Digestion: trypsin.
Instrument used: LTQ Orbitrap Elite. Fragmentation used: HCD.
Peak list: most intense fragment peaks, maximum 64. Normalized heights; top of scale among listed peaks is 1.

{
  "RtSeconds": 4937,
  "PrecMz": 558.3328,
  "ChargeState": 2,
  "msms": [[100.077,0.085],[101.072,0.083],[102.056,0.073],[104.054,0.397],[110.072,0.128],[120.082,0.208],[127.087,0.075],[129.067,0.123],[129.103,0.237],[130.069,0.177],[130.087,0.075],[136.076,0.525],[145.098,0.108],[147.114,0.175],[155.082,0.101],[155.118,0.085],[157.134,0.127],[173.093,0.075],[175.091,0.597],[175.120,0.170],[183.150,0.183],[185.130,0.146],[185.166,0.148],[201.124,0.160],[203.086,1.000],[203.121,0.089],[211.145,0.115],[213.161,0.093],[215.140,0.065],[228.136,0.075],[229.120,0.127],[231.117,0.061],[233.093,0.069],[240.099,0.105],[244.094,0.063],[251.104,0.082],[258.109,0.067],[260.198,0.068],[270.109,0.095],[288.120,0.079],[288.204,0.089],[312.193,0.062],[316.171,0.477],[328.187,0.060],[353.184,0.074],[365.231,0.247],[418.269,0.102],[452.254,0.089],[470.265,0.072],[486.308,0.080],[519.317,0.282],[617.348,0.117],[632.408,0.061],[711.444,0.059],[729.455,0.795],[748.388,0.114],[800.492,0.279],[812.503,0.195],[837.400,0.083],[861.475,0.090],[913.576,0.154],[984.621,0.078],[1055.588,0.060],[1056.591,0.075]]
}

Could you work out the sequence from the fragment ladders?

For precursor m/z 558.3328 and charge 2+: neutral mass 1114.651 Da.

y series (read from the C-terminus; start 19.018, water plus a proton):
y1 147.114: +128.096 = K
y2 260.198: +113.084 = L/I
y4 418.269: +158.071 = possibly A + S, or G + T
y5 519.317: +101.048 = T
y7 729.455: +210.138 = possibly L/I + P
y8 800.492: +71.037 = A
y9 913.576: +113.084 = L/I
y10 984.621: +71.045 = A
How far from the last y ion to MH+? 131.04 = M

With a proton (1.007) as the starting point, the b ladder from the N-terminus reads:
b2 203.086: +202.079 = possibly A + M, or D + S, or T + T
b3 316.171: +113.085 = L/I

The steps fix MALA(210.138 Da)T(158.071 Da)LK, where a mass stands for residues that they leave open. Leu and Ile weigh the same, so both are written L.

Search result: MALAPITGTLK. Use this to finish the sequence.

The gap of 210.138 is PI, calculated 210.137.
The gap of 158.071 is GT, calculated 158.069.
The peptide's calculated mass is 1114.642 Da.

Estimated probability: 99%
Fragment annotation: 147.114 y1 +K, 260.198 y2 +L, 418.269 y4 +GT, 519.317 y5 +T, 729.455 y7 +PI, 365.231 y7²⁺, 800.492 y8 +A, 913.576 y9 +L, 984.621 y10 +A, 203.086 b2 +MA, 316.171 b3 +L, 129.103 y1-H2O, 130.087 y1-NH3, 711.444 y7-H2O, 175.091 a2, 157.134 int(AL-CO), 183.150 int(PI-CO), 185.130 int(AL), 211.145 int(PI), 215.140 int(IT), 312.193 int(PIT), 470.265 int(PITGT), 104.054 imm. M